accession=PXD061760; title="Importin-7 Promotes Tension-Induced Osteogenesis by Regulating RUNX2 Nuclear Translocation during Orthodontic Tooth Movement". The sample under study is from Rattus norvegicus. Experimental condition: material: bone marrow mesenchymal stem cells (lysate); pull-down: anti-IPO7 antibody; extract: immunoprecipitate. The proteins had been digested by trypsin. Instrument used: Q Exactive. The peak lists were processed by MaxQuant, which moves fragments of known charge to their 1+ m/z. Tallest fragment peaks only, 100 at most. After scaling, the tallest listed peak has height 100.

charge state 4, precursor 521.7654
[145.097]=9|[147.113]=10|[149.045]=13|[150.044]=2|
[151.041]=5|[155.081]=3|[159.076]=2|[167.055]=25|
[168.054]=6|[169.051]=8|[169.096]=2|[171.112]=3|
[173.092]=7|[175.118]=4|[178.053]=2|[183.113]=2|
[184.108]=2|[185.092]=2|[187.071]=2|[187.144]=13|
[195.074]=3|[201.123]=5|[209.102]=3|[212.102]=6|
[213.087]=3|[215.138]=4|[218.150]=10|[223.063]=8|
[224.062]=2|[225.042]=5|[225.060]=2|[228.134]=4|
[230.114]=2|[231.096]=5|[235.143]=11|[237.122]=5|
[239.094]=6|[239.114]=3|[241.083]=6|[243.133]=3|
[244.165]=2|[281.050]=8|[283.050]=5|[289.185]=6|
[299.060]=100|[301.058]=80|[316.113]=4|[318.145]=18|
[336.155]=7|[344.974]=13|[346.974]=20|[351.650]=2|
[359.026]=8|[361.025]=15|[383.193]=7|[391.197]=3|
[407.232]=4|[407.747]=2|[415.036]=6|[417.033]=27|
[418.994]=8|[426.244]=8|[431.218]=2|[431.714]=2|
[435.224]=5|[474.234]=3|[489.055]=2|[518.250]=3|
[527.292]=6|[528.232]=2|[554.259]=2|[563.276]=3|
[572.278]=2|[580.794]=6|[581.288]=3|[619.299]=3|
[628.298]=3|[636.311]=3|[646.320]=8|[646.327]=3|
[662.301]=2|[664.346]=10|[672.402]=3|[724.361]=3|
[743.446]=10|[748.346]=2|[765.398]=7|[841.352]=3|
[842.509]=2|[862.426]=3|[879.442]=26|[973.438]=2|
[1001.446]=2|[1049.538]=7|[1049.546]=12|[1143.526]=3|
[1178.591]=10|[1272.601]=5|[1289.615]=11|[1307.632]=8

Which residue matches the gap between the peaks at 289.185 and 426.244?
That is a gap of 137.059, so it matches histidine (H) (residue mass 137.059).

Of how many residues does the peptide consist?
19 residues long.

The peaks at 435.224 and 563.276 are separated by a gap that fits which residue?
The residue matching the gap of 128.052 is glutamine (Q), residue mass 128.059.

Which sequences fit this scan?
ATYVQTIEEGINTHTHAAK
Estimated probability: 99%
Next best: none

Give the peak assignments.
147.113 [y1], 218.150 [y2], 289.185 [y3], 145.097 [y3 2+], 426.244 [y4], 527.292 [y5], 664.346 [y6], 765.398 [y7], 879.442 [y8], 1049.546 [y10], 1178.591 [y11], 1307.632 [y12], 173.092 [b2], 336.155 [b3], 435.224 [b4], 563.276 [b5], 201.123 [y2-NH3], 431.218 [y8-H2O 2+], 431.714 [y8-NH3 2+], 580.794 [y11-H2O 2+], 581.288 [y11-NH3 2+], 1289.615 [y12-H2O], 155.081 [b2-H2O], 318.145 [b3-H2O], 646.320 [b6-H2O], 316.113 [internal EEG], 391.197 [internal YVQ]

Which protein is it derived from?
Supervillin (Svil, A0A8I6GFU3), residues 1551 to 1569; it is shared, with other genes numbering 1.